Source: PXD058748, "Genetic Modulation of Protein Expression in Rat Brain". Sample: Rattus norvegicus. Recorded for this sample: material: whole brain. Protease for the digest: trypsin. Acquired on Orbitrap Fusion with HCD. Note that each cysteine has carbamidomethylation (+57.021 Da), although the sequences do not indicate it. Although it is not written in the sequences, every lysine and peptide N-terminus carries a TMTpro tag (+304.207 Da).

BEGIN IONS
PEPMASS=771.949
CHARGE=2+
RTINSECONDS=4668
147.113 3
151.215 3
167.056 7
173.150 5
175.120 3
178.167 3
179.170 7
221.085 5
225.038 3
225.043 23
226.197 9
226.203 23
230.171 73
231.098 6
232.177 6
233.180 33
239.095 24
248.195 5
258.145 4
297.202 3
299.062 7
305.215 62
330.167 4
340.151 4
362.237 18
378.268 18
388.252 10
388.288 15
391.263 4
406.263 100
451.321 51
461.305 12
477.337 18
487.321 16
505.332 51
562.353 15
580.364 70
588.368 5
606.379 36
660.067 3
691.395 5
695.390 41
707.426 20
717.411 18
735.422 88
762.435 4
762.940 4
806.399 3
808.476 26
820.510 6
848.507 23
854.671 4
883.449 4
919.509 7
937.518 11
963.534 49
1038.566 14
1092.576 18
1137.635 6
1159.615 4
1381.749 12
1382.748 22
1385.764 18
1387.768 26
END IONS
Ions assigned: int. TE (231.10); tag ion (305.22); int. VTE (330.17); a_1 (378.27); b_1 (406.26); y_1 (451.32); a_2 (477.34); b_2-H2O (487.32); b_2 (505.33); y_2-H2O (562.35); y_2 (580.36); b_3-H2O (588.37); b_3 (606.38); y_3 (695.39); a_4 (707.43); b_4-H2O (717.41); b_4 (735.42); precursor-H2O²⁺ (762.94); y_4 (808.48); a_5 (820.51); b_5 (848.51); y_5-H2O (919.51); y_5 (937.52); b_6 (963.53); y_6 (1038.57); b_7 (1092.58); y_7 (1137.64)
Leading candidate: TVTEIDEK
Certainty: 0.99
Close rivals: none found
Matched intensity: 65%
Precursor neutral mass: 1541.883 Da
Stretches of unproven order: none